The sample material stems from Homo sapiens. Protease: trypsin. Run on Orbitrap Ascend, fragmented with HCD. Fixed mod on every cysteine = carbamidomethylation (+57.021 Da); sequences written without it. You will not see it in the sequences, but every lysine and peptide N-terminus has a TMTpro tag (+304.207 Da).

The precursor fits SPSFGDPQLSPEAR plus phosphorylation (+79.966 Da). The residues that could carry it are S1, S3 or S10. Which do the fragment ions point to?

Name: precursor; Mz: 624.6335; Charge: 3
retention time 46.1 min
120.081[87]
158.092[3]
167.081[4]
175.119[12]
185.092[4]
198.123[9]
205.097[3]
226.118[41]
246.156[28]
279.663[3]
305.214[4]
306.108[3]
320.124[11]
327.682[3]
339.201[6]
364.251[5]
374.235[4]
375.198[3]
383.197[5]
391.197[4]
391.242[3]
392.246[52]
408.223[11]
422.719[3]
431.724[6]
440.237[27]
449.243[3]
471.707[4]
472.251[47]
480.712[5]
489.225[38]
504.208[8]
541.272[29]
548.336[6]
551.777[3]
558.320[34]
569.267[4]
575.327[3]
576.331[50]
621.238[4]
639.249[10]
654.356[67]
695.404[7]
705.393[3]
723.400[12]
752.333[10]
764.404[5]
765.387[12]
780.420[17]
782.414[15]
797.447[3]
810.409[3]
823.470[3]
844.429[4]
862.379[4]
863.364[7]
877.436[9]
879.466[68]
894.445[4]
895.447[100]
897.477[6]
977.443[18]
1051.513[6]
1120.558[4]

The observation of y8^2 at 489.225, b3 at 576.331 and b6 at 895.447 is consistent with S10 and inconsistent with S3. It is S10, and not S1, that fits b1 at 392.246, b3 at 576.331 and b6 at 895.447. S10 carries the modification: SPSFGDPQLS(ph)PEAR.

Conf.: 99%
Peaks accounted for: 120.081 (imm F), 158.092 (y1-NH3), 167.081 (internal-PS-H2O), 175.119 (y1), 185.092 (internal-PS), 198.123 (internal-PQ-CO), 205.097 (internal-FG), 226.118 (internal-PQ), 246.156 (y2), 305.214 (cleaved tag), 320.124 (internal-FGD), 327.682 (y6-H3PO4^2), 339.201 (internal-PQL), 364.251 (a1), 375.198 (y3), 392.246 (b1), 440.237 (y8-H3PO4^2), 472.251 (y4), 480.712 (y8-NH3^2), 489.225 (y8^2), 504.208 (internal-PSFGD), 541.272 (y5-H3PO4), 548.336 (a3), 558.320 (b3-H2O), 576.331 (b3), 621.238 (y5-H2O), 639.249 (y5), 654.356 (y6-H3PO4), 695.404 (a4), 705.393 (b4-H2O), 723.400 (b4), 752.333 (y6), 780.420 (b5), 782.414 (y7-H3PO4), 862.379 (y7-H2O), 863.364 (y7-NH3), 877.436 (b6-H2O), 879.466 (y8-H3PO4), 895.447 (b6), 977.443 (y8), 1051.513 (y10-H3PO4), 1120.558 (b8)